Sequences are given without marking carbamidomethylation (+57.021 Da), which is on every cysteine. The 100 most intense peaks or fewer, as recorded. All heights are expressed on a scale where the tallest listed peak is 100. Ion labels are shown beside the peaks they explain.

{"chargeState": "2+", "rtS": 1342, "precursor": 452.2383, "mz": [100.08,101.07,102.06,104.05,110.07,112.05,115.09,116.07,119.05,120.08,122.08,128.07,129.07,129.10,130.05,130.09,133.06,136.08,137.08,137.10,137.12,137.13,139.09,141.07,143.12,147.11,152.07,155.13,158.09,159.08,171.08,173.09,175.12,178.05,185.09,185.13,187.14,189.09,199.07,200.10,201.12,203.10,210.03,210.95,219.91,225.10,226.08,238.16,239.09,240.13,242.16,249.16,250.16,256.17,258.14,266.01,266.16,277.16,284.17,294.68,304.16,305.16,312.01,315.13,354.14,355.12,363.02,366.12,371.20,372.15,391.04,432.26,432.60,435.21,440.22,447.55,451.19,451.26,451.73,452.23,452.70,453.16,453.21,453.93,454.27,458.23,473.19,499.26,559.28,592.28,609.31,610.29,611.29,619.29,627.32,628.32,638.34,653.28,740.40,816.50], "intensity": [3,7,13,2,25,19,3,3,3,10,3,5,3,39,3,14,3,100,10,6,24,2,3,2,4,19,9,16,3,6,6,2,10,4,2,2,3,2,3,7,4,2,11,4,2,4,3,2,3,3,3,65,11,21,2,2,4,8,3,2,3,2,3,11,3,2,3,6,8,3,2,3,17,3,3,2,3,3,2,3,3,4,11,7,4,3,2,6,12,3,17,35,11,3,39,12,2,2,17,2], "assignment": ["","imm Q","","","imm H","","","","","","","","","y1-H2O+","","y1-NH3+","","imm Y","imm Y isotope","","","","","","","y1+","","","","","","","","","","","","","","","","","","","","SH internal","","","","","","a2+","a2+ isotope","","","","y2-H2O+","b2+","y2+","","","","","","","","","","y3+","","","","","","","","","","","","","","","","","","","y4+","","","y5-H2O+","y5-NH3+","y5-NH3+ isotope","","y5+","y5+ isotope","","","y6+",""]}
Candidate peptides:
1. YLQQSHK 99%
Modified residues: none
Formula: C40H62N12O12
Calculated monoisotopic mass: 902.4610 Da
Error: +1.1 ppm
Intensity explained: 53%
Precursor neutral mass: 902.462 Da
Order not fixed by the main ion series: none

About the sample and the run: This one is from Homo sapiens. Experimental condition: material: prostate tissue, FFPE radical prostatectomy; extract: whole cell protein extract, FASP digest; method: super-SILAC spike-in, SAX fractionation, Q Exactive. Method used for fragmentation: HCD.